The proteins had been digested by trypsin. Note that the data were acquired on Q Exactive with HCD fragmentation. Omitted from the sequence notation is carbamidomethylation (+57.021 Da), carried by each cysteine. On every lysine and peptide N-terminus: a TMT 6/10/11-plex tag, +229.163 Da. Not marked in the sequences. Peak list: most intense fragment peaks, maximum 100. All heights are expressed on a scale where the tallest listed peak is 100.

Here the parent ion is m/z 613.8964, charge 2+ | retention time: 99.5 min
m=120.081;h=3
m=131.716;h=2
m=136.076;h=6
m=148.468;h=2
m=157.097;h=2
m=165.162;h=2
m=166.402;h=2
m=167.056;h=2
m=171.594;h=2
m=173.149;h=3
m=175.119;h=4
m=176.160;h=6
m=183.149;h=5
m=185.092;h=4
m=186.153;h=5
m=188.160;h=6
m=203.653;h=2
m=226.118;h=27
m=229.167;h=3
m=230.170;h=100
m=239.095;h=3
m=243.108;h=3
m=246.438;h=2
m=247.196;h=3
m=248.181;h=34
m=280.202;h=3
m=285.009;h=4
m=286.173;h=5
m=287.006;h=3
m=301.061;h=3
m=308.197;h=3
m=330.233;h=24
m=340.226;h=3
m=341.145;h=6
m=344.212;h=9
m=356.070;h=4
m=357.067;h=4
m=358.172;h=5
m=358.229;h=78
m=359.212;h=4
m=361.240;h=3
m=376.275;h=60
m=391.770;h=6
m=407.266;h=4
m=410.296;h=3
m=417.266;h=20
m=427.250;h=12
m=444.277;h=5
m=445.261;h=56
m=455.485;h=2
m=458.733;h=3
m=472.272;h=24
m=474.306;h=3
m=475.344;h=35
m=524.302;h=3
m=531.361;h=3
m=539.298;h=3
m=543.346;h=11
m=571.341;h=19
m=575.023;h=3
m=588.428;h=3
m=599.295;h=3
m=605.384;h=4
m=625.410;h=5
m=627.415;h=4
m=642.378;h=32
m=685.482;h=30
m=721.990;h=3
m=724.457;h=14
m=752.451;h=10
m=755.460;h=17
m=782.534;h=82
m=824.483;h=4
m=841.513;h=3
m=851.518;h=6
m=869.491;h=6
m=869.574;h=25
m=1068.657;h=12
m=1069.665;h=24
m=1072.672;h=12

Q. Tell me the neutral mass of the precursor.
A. The calculation (m/z − 1.00728) × 2 returns 1225.778 Da.

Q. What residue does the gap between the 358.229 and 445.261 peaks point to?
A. The spacing of 87.032 matches serine (S), whose residue mass is 87.032.

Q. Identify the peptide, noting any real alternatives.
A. {"QSPPIVK": "99%"}

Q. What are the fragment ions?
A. 230.17: whole tag, 782.53: y5+, 358.23: b1+, 376.28: y1+, 445.26: b2+, 475.34: y2+, 685.48: y4+, 869.57: y6+, 330.23: a1+, 417.27: a2+, 724.46: a5+, 427.25: b2-H2O+, 752.45: b5+, 391.77: y5++, 851.52: b6+, 605.38: prec-NH3++, 407.27: int(PPIV), 185.09: int(SP), 588.43: y3+, 308.20: int(PPI), 524.30: b3-H2O+, 157.10: int(SP-CO)

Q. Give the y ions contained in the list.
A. y1, y2, y3, y4, y5 and y6.